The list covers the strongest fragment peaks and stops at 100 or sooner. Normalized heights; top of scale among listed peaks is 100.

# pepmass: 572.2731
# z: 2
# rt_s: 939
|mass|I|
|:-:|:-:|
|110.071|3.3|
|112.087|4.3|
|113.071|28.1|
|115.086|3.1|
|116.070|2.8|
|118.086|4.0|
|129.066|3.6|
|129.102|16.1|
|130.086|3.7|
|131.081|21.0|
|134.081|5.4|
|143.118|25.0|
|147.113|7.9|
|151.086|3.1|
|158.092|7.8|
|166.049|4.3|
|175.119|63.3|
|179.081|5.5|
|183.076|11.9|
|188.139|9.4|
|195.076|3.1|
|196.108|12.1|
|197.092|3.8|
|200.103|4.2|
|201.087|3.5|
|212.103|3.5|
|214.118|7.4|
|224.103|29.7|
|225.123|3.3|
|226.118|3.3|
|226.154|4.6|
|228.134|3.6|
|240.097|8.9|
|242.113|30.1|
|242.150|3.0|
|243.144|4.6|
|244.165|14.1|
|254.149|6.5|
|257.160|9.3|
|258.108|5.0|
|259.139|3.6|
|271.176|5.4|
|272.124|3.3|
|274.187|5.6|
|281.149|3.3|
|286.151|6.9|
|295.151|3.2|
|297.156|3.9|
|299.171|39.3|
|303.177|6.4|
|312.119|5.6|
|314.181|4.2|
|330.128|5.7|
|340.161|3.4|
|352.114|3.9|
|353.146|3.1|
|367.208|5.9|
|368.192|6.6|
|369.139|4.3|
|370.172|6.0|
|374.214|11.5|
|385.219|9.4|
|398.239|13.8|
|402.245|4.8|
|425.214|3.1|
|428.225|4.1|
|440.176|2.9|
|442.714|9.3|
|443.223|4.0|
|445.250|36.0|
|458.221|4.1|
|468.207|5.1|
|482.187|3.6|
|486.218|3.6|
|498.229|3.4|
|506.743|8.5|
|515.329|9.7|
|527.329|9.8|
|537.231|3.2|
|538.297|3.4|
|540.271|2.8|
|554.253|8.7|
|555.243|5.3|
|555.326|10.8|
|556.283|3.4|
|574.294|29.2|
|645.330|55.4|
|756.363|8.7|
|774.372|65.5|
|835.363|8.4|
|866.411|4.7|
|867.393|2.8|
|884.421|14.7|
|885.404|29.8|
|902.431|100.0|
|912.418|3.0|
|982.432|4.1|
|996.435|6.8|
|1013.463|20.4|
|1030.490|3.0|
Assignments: 175.119 -> y1; 303.177 -> y2; 374.214 -> y3; 445.250 -> y4; 574.294 -> y5; 645.330 -> y6; 774.372 -> y7; 902.431 -> y8; 1030.490 -> y9; 242.113 -> b2; 370.172 -> b3; 158.092 -> y1-NH3; 286.151 -> y2-NH3; 428.225 -> y4-NH3; 556.283 -> y5-H2O; 756.363 -> y7-H2O; 884.421 -> y8-H2O; 885.404 -> y8-NH3; 442.714 -> y8-H2O^2; 1013.463 -> y9-NH3; 506.743 -> y9-H2O^2; 224.103 -> b2-H2O; 353.146 -> b3-NH3; 482.187 -> b4-NH3; 214.118 -> a2; 183.076 -> internal-EA-H2O; 200.103 -> internal-AQ; 201.087 -> internal-EA; 240.097 -> internal-QE-H2O; 258.108 -> internal-QE; 272.124 -> internal-AEA; 312.119 -> internal-EAE-H2O; 330.128 -> internal-EAE; 112.087 -> immonium R-NH3
Possible peptides:
1) [Acetyl]-AQQEAEAAQR [0.99]
Modified residues: acetylation on the N-terminus; Mass error: +0.0 ppm; Share of listed intensity explained: 58%; Measured neutral mass: 1142.532 Da

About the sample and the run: The sample under study is from Homo sapiens. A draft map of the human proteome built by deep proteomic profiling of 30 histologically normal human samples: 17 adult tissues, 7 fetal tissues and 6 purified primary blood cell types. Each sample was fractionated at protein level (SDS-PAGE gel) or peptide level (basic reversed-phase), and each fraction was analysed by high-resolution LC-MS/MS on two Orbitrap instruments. Sample details: clinical group: histologically normal; time: adult; material: testis; extract: SDS-PAGE gel protein fractionation; method: gel fractionation, LTQ Orbitrap Elite; fraction: 18. Peptides were generated by digestion with trypsin. The data were collected using HCD fragmentation.